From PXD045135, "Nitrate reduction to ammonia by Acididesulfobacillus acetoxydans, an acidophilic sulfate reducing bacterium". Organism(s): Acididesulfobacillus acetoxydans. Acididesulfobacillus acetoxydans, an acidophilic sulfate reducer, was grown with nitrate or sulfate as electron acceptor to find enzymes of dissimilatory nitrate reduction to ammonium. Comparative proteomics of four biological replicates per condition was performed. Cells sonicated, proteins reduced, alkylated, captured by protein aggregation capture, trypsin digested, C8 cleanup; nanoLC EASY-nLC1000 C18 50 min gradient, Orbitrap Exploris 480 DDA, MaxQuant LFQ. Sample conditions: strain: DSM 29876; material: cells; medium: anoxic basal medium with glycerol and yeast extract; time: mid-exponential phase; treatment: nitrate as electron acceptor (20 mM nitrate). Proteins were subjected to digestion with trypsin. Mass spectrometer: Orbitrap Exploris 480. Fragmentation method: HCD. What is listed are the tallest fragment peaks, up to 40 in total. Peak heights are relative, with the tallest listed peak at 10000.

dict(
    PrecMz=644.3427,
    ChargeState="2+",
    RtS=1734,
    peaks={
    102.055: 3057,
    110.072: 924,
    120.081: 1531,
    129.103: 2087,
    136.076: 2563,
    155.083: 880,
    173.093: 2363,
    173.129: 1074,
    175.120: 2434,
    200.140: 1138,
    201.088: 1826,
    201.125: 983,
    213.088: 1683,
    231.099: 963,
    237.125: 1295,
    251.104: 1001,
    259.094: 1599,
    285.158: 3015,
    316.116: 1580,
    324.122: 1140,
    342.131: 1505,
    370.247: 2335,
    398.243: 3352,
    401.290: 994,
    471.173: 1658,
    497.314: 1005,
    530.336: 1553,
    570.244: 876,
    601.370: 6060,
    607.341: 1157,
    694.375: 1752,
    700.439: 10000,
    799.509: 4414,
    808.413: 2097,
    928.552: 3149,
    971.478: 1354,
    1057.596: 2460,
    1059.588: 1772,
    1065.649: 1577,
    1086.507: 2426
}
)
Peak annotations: 175.120 = y1, 401.290 = y3, 530.336 = y4, 601.370 = y5, 700.439 = y6, 799.509 = y7, 928.552 = y8, 1057.596 = y9, 231.099 = b2, 213.088 = b2-H2O, 342.131 = b3-H2O, 471.173 = b4-H2O, 570.244 = b5-H2O, 102.055 = a1, 259.094 = internal EE
Ranking:
#1 ETEEVVAELIR (90%)
Theoretical neutral mass: 1286.6718 Da; Precursor error: -0.7 ppm; Explained intensity: 50%; Bond coverage: 8 of 10; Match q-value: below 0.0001; From protein: Protein tex (DEACI_0626, A0A8S0WX42); Position in protein: 405-415; Species: Acididesulfobacillus acetoxydans; Order taken from the database: E1-T2
Probably mixed in: AEDYNSWVFR/2 at m/z 643.80, with 201.088 = b2, 316.116 = b3, 607.341 = y4, 694.375 = y5, 808.413 = y6, 971.478 = y7, 1086.507 = y8